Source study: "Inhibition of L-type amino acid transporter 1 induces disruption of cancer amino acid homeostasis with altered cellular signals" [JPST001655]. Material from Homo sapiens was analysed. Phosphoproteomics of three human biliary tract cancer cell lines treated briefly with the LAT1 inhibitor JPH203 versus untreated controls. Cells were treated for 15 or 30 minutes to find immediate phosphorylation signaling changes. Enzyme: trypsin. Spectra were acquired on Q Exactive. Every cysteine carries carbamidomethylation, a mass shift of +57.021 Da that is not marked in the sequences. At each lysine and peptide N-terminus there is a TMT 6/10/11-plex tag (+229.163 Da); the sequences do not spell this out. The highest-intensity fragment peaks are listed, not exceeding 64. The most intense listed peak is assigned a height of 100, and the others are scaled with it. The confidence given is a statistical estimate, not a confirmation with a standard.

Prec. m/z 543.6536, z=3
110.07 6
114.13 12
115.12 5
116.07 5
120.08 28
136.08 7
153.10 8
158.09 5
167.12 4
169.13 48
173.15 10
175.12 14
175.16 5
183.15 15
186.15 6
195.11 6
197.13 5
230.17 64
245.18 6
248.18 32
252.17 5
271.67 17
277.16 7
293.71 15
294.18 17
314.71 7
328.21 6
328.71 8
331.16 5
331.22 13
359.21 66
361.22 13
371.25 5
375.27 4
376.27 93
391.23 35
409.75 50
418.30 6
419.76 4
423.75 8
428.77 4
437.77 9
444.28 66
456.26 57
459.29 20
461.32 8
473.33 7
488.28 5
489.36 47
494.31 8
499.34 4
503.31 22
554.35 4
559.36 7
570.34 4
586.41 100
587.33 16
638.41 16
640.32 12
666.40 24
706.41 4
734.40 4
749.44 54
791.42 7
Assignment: EPPLT(ph)PVPLK (0.99)
Modifications: phosphorylation on T5 | Chemical formula: C68[13C]8H128N13[15N]2O21P | Monoisotopic mass: 1627.9356 Da | Matched intensity: 48% | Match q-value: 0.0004 | Precursor neutral mass: 1627.939 Da
Ions assigned: 586.41 is y3, 376.27 is y1, 359.21 is b1, 230.17 is intact tag, 456.26 is b2, 749.44 is b5-H3PO4, 489.36 is y2, 666.40 is b4, 294.18 is int PVP, 638.41 is a4, 293.71 is y3 2+, 331.22 is a1, 245.18 is y2 2+